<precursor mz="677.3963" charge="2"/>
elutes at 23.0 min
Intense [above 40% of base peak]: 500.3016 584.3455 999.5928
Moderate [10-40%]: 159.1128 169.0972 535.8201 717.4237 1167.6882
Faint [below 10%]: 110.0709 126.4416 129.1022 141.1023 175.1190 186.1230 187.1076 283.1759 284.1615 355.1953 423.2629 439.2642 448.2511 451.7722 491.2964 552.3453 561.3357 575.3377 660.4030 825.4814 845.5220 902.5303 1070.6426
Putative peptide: SVPAPGKGVLTTAR
Confidence: almost certain, 99%
Next best: none in contention
Molecular formula: C59H104N18O18
Monoisotopic mass: 1352.7776 Da
Species: Sordaria macrospora
Measured neutral mass: 1352.778 Da
Residues whose order the peaks leave open: S1-V2, T11-A13
Assignments: 175.1190 is y1, 448.2511 is y4, 561.3357 is y5, 660.4030 is y6, 717.4237 is y7, 845.5220 is y8, 423.2629 is y8^2, 451.7722 is y9^2, 999.5928 is y10, 500.3016 is y10^2, 1070.6426 is y11, 535.8201 is y11^2, 1167.6882 is y12, 584.3455 is y12^2, 187.1076 is b2, 284.1615 is b3, 355.1953 is b4, 491.2964 is y10-H2O^2, 575.3377 is y12-H2O^2, 169.0972 is b2-H2O, 159.1128 is a2, 186.1230 is GK internal, 283.1759 is PGK internal, 439.2642 is PGKGV internal

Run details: The biological material was derived from Sordaria macrospora. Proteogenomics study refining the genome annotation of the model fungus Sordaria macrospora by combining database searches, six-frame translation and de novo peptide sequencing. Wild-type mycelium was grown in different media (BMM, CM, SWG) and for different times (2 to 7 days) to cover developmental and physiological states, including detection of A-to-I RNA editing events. Sample conditions: strain: R19027 (wild type); genotype: wild type; genome: PRJNA391581; material: mycelium; time: 7 days; medium: BMM liquid medium; method: trypsin digestion, pH 8. Protease used: trypsin.